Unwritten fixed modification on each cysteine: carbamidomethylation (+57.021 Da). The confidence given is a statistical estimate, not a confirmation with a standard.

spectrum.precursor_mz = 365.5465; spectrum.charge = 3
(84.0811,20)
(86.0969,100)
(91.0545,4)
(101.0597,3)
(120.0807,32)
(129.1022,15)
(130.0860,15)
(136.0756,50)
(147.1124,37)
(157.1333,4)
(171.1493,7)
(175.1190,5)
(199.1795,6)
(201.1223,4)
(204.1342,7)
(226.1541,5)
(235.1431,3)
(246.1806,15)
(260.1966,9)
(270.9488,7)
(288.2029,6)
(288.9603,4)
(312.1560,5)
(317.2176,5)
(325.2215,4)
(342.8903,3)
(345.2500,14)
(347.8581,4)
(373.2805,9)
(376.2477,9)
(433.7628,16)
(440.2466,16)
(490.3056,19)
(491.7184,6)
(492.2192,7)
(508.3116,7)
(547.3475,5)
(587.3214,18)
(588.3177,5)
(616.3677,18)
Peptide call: KPVDFYVVK
Confidence: 0.99
Molecular formula: C54H83N11O13
Calculated mass: 1093.6172 Da
Precursor error: +0.4 ppm
Matched intensity: 48%
Backbone bonds with an ion: 7 of 8
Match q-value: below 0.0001
Measured neutral mass: 1093.618 Da
Ion assignments: 84.0811 (imm. K-NH3), 120.0807 (imm. F), 129.1022 (y1-H2O), 130.0860 (y1-NH3), 136.0756 (imm. Y), 147.1124 (y1), 226.1541 (b2), 246.1806 (y2), 312.1560 (internal-PVD), 325.2215 (b3), 345.2500 (y3), 440.2466 (b4), 508.3116 (y4), 587.3214 (b5)

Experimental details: Sample: Bacillus atrophaeus ATCC 9372. Sample details: strain: ATCC 9372; material: spores; extract: SDS-PAGE single band, trypsin digest. The protease used was trypsin. Instrument | Q Exactive HF.